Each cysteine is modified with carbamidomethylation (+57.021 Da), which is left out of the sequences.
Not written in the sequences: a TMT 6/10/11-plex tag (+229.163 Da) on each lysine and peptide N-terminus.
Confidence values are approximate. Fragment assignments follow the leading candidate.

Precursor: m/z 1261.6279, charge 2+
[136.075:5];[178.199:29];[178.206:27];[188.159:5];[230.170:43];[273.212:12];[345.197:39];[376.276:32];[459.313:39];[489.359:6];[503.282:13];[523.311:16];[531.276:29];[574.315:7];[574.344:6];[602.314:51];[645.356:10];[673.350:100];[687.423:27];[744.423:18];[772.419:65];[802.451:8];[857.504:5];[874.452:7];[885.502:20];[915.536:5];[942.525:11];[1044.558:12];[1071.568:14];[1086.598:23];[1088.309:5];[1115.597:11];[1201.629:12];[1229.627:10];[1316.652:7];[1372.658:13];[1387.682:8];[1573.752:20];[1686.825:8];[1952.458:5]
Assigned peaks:
376.276: y1 +K
523.311: y2 +M[+15.9949]
345.197: b1 +D
531.276: b2 +W
602.314: b3 +A
673.350: b4 +A
772.419: b5 +V
885.502: b6 +L
942.525: b7 +G
1071.568: b8 +E
1372.658: b11 +ADD
459.313: y2-64
574.344: y3-64
687.423: y4-64
802.451: y5-64
915.536: y6-64
1086.598: y8-64
1201.629: y9-64
1316.652: y10-64
1387.682: y11-64
1573.752: y13-64
503.282: a2
574.315: a3
645.356: a4
744.423: a5
857.504: a6
1229.627: p-64^2
230.170: whole tag
Possible sequences:
1) DWAAVLGEADDGNLDLDM[+15.9949]K (prob. 99%)
Modifications: oxidation on M18
Chemical formula: C103[13C]8H174N24[15N]2O38S
Precursor error: +0.0 ppm
Explained intensity: 83%
Backbone bonds with an ion: 11 of 18
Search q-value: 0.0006
Protein: Melanoma inhibitory activity protein 2 (Mia2, Q91ZV0)
Order not fixed by the main ion series: A9-D11, G12-D17

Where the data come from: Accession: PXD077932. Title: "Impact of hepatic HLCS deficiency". Organism of origin: Mus musculus. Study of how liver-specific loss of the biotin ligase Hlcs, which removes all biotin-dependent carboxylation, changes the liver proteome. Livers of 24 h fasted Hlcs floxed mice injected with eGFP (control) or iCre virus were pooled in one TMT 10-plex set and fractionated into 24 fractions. The sample: run type: fraction series; material: liver; genotype: Hlcs floxed; time: 24 h fasted; tmt mix: eGFP-injected control and iCre-injected Hlcs liver knockout; fraction: 13. Enzymatic digestion was performed using trypsin. MS2 spectra: HCD, acquired on Orbitrap Fusion Lumos.